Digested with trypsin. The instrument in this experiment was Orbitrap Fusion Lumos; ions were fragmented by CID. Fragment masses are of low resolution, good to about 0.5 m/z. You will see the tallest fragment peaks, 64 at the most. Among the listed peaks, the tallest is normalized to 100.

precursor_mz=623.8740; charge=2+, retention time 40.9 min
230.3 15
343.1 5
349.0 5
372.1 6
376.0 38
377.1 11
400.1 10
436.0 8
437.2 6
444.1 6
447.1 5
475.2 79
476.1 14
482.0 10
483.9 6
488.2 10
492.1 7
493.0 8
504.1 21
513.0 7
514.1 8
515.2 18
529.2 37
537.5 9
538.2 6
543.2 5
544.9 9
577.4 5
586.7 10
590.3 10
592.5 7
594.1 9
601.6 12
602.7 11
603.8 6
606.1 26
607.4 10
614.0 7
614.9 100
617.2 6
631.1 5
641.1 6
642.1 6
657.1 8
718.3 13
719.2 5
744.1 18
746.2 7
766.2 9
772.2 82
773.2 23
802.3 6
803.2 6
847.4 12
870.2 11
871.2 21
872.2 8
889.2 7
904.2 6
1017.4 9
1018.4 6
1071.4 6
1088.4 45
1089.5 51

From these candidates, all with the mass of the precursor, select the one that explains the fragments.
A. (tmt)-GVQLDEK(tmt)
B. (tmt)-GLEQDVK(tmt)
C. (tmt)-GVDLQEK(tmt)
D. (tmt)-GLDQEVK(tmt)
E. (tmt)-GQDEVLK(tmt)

B

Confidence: very high
Identified fragments: 614.9 (p-H2O²⁺), 772.2 (b5), 475.2 (y2), 376.0 (y1), 529.2 (b3), 773.2 (b5+i), 871.2 (b6), 476.1 (y2+i), 718.3 (y4), 847.4 (y5), 377.1 (y1+i), 590.3 (y3), 400.1 (b2), 872.2 (b6+i), 372.1 (a2), 719.2 (y4+i)